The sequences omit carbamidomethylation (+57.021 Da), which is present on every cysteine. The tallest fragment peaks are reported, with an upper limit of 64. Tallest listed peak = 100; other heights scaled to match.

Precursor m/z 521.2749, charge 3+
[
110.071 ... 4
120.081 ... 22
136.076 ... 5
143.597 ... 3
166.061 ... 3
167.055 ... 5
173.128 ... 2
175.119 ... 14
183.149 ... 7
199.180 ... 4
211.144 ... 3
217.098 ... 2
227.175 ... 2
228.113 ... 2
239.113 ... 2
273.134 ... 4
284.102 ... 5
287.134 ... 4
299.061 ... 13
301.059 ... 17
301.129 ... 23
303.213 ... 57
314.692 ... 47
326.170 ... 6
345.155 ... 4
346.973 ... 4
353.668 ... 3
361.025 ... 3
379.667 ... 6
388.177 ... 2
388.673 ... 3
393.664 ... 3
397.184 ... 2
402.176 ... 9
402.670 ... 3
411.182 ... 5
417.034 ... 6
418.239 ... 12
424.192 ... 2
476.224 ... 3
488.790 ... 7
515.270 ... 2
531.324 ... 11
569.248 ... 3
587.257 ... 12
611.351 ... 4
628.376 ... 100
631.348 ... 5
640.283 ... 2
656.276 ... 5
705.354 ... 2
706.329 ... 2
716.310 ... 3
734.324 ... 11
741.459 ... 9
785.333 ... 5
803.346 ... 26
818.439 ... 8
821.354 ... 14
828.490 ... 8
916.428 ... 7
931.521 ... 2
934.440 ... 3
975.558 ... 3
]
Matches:
- YHTGQFSLPIDKR (99%)
Modified residues: none
Formula: C71H108N20O20
Monoisotopic mass: 1560.8049 Da
Share of listed intensity explained: 78%
Organism: Homo sapiens
Observed mass: 1560.803 Da
Order not fixed by the main ion series: Y1-H2, G4-Q5
Marked peaks:
- y1, 175.119
- y2, 303.213
- y3, 418.239
- y4, 531.324
- y5, 628.376
- y5^2, 314.692
- y6, 741.459
- y7, 828.490
- y8, 975.558
- y11^2, 631.348
- b2, 301.129
- b3, 402.176
- b5, 587.257
- b6, 734.324
- b7, 821.354
- b7^2, 411.182
- b8, 934.440
- y2-NH3^2, 143.597
- y5-NH3, 611.351
- b5-H2O, 569.248
- b6-H2O, 716.310
- b7-H2O, 803.346
- b7-NH3^2, 402.670
- b8-H2O, 916.428
- a2, 273.134
- a6, 706.329
- precursor-H2O^3, 515.270
- int(LP-CO), 183.149
- int(LP), 211.144
- int(HT), 239.113
- int(TGQ), 287.134
- int(PID), 326.170
- int(HTGQ), 424.192
- Imm-H, 110.071
- Imm-F, 120.081
- Imm-Y, 136.076

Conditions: Organism of origin: Homo sapiens. Fragmentation used: HCD.